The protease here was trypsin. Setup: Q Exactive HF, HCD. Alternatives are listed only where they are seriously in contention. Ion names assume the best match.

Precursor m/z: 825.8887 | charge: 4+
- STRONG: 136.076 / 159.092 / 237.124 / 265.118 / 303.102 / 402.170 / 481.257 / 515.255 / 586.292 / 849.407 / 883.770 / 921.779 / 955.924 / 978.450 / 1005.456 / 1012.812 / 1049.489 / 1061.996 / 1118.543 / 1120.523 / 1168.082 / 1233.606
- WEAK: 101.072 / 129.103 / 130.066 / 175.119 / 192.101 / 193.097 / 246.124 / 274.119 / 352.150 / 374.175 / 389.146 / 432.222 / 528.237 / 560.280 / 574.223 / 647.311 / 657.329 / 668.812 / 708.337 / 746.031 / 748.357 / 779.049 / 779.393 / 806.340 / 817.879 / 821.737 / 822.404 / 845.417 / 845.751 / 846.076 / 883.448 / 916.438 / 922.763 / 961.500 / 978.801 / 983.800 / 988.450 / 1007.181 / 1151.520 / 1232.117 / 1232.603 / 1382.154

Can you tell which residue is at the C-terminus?
That is arginine (R).

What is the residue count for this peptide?
Length: 28 residues.

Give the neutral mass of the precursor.
Computed: 3299.526 Da. Method: (m/z − 1.00728) × 4.

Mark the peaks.
175.119 → y1+ +R
961.500 → y8+
481.257 → y8++
668.812 → y11++ +MED
806.340 → y13++ +C[Carbamidomethyl]D
955.924 → y16++ +GNK
1005.456 → y17++ +V
1061.996 → y18++ +L
708.337 → y18+++
1118.543 → y19++ +L
746.031 → y19+++
1168.082 → y20++ +V
779.049 → y20+++
1232.117 → y21++ +Q
821.737 → y21+++
1382.154 → y24++ +DNA
921.779 → y24+++
983.800 → y25+++ +W
1012.812 → y26+++ +S
265.118 → b2+ +TY
352.150 → b3+ +S
916.438 → b16-H2O++
237.124 → a2+
246.124 → int. SW-CO
274.119 → int. SW
389.146 → int. SWD
101.072 → imm. Q
136.076 → imm. Y
159.092 → imm. W

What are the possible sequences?
TYSWDNAQVLLVGNKC[Carbamidomethyl]DMEDERVVSSER
Confidence: 0.99

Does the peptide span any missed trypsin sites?
2: after K15 and R22.

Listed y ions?
y1, y8, y11, y13, y16, y17, y18, y19, y20, y21, y24, y25 and y26.